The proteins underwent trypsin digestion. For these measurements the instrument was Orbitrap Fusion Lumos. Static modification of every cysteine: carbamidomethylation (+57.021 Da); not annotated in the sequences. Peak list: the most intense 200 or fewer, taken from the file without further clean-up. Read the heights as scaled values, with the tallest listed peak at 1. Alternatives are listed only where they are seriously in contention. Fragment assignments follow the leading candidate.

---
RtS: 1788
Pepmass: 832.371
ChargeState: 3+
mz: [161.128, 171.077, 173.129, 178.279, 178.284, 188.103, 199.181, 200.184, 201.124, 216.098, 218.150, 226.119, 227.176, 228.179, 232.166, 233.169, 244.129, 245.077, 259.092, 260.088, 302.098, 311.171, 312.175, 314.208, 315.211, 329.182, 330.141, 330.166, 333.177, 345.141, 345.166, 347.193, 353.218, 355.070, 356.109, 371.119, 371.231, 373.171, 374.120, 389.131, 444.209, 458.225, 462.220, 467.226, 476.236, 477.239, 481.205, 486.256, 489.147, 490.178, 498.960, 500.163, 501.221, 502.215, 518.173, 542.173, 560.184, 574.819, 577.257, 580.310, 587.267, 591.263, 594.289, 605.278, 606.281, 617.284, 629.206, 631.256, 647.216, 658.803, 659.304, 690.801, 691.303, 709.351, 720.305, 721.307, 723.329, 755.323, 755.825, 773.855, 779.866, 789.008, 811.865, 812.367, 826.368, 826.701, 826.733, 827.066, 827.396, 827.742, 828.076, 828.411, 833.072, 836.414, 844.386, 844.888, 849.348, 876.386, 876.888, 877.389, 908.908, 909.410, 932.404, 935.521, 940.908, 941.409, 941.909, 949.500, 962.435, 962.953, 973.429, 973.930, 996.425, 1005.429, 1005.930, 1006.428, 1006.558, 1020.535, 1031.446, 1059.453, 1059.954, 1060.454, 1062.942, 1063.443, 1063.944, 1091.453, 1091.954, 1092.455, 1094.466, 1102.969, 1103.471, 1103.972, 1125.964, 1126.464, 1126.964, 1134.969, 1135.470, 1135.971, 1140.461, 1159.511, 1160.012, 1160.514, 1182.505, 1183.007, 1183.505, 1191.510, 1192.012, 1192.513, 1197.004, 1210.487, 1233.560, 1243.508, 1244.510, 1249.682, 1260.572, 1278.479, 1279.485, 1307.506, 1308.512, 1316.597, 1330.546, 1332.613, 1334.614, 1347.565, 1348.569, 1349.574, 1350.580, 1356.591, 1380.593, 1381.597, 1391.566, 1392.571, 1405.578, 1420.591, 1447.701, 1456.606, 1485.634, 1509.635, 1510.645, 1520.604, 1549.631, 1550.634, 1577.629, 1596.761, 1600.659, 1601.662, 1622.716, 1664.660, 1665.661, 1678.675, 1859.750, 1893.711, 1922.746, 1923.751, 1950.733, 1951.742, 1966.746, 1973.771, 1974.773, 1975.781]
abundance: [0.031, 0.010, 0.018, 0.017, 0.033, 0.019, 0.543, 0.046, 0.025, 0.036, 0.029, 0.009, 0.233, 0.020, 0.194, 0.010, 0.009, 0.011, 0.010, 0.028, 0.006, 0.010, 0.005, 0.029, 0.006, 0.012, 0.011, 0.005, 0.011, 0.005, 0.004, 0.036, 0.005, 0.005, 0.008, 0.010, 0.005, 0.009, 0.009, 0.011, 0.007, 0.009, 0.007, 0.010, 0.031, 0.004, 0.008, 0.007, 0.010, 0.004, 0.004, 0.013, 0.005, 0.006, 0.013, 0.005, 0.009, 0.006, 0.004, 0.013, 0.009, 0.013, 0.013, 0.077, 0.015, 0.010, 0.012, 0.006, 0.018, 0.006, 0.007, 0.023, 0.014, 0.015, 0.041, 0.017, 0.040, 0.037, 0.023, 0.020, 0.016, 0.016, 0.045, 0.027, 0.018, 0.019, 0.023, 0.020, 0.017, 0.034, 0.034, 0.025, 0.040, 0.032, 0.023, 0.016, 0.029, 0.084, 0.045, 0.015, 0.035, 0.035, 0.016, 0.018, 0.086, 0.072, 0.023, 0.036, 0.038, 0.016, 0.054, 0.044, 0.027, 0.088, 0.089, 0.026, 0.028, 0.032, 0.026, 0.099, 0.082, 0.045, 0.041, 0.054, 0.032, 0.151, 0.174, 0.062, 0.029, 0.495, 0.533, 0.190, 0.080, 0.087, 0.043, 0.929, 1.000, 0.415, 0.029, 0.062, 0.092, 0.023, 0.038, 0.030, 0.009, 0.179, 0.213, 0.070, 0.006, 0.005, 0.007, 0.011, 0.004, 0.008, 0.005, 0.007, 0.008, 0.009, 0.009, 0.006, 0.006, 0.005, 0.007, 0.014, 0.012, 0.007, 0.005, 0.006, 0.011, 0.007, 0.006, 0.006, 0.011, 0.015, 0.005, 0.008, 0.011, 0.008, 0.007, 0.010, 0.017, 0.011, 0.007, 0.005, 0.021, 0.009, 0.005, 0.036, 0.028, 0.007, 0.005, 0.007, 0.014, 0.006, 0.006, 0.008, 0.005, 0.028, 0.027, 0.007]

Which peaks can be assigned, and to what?
1380.593,y11
690.801,y11 2+
1509.635,y12
755.323,y12 2+
1622.716,y13
811.865,y13 2+
876.386,y14 2+
940.908,y15 2+
1005.429,y16 2+
1062.942,y17 2+
1091.453,y18 2+
1134.969,y19 2+
1191.510,y20 2+
227.176,b2
314.208,b3
371.231,b4
486.256,b5
481.205,y8-NH3 2+
996.425,y16-H2O 2+
1125.964,y19-H2O 2+
1182.505,y20-H2O 2+
353.218,b4-H2O
199.181,a2
826.368,precursor-H2O 3+
173.129,internal LS-CO
201.124,internal LS
245.077,internal DE
259.092,internal EE
260.088,internal SGD
302.098,internal GDE
356.109,internal DEE-H2O
373.171,internal LSGD
374.120,internal DEE
389.131,internal SGDE
489.147,internal EDDE
501.221,internal EEEI
200.184,a2 M+1
228.179,b2 M+1
315.211,b3 M+1
691.303,y11 2+ M+1
755.825,y12 2+ M+1
812.367,y13 2+ M+1
826.701,precursor-H2O 3+ M+1
876.888,y14 2+ M+1
877.389,y14 2+ M+2
941.409,y15 2+ M+1
941.909,y15 2+ M+2
1005.930,y16 2+ M+1
1006.428,y16 2+ M+2
1063.443,y17 2+ M+1
1063.944,y17 2+ M+2
1091.954,y18 2+ M+1
1092.455,y18 2+ M+2
1126.464,y19-H2O 2+ M+1
1126.964,y19-H2O 2+ M+2
1135.470,y19 2+ M+1
1135.971,y19 2+ M+2
1183.007,y20-H2O 2+ M+1
1183.505,y20-H2O 2+ M+2
1192.012,y20 2+ M+1
1192.513,y20 2+ M+2
1381.597,y11 M+1
1510.645,y12 M+1

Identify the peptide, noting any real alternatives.
ILSGDEEEIEMRDLEDDEETK, 0.99

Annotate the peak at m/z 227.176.
Assignment for m/z 227.176: b2, i.e. the first 2 residues (IL), charge 1+.

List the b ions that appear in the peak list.
b2, b3, b4 and b5.